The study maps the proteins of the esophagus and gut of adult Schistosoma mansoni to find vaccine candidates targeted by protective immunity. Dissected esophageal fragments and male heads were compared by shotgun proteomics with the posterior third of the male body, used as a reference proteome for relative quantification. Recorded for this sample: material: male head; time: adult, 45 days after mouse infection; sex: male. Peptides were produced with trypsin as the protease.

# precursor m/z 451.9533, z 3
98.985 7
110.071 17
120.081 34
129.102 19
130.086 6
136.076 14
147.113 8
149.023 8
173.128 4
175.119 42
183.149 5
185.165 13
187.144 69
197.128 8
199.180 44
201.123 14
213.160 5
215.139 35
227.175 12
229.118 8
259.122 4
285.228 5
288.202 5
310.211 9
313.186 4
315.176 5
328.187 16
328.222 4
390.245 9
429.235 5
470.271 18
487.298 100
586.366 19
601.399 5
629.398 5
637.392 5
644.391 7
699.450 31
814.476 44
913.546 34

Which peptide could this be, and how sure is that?
LLTLVDLVPSKR
Confidence: secure
Alternatives: none

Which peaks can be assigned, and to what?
{"y(1)": 175.119, "internal LV-CO": 185.165, "internal LT-CO": 187.144, "internal VP": 197.128, "a(2)": 199.180, "internal DL-CO": 201.123, "internal LV": 213.160, "internal LT": 215.139, "b(2)": 227.175, "internal DL": 229.118, "b(3)-H2O": 310.211, "internal PSK": 313.186, "internal LVD": 328.187, "b(3)": 328.222, "y(3)": 390.245, "internal TLVD": 429.235, "y(4)-NH3": 470.271, "y(4)": 487.298, "y(5)": 586.366, "b(6)-H2O": 637.392, "y(6)": 699.450, "y(7)": 814.476, "y(8)": 913.546}

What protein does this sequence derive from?
Growth factor receptor-bound protein, putative (G4M1G7), residues 153 to 164.

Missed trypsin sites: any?
1 missed, following K11.

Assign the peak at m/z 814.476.
Peak at m/z 814.476, assigned y(7): the last 7 residues (DLVPSKR), charge 1+.

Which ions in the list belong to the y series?
y1, y3, y4, y5, y6, y7 and y8.